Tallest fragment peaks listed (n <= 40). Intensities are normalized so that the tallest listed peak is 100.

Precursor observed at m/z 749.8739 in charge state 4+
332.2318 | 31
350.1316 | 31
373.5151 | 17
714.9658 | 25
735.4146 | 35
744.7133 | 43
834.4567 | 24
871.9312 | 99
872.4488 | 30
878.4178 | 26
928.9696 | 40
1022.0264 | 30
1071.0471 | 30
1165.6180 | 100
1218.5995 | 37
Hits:
1. GYEVLYMVDAIDEYAVGQLKEYDGKK [toss-up]
Annotation:
y10: 1165.62
y15++: 871.93
y3: 332.23
b3: 350.13
y19++: 1071.05

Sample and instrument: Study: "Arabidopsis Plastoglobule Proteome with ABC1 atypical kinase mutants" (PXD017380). Derived from Arabidopsis thaliana. Conditions of this sample: strain: Col-0; time: 2.5 weeks growth; medium: soil, 16 hour photoperiod. Proteolysis: trypsin. Tandem mass spectra were obtained on Q Exactive.